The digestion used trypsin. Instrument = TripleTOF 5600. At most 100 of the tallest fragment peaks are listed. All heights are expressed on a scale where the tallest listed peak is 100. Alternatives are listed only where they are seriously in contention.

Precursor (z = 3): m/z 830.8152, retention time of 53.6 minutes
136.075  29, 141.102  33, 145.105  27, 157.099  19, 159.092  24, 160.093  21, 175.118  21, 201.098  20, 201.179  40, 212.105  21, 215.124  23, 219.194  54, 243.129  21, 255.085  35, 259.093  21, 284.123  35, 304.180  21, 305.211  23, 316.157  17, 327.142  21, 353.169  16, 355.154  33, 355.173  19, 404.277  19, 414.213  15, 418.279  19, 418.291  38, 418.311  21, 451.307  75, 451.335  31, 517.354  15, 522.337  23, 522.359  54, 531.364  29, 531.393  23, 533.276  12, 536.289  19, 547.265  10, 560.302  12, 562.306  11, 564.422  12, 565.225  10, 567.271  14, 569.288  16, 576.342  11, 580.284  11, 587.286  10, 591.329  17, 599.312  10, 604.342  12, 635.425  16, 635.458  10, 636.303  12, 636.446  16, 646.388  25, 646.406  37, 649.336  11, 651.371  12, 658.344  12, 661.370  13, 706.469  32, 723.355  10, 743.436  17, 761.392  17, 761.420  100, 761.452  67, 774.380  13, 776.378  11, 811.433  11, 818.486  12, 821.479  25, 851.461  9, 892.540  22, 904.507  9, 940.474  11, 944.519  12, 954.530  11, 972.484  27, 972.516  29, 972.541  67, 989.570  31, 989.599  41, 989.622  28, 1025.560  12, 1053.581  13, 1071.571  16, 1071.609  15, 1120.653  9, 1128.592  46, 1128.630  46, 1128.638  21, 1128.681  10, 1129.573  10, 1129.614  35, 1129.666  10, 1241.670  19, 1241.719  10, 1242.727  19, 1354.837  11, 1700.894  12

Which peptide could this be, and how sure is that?
[iTRAQ8plex]-LLDDPNVGLLFPADAIAK[iTRAQ8plex] - very strong, 99%

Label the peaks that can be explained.
y2 522.36
y4 706.47
y6 892.54
y7 989.60
b1 418.29
b2 531.39
b3 646.41
b4 761.42
b6 972.54
b7 1071.61
b8 1128.63
b9 1241.72
b4-18 743.44
b6-18 954.53
b7-18 1053.58

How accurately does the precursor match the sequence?
By calculation the m/z is 830.8191, which means an error of -4.7 ppm.

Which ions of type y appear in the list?
y2, y4, y6 and y7.

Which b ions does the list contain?
b1, b2, b3, b4, b6, b7, b8 and b9.

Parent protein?
Aminotransferase class I/classII large domain-containing protein (Ahy_A05g025185, A0A444Z767), residues 71 to 88.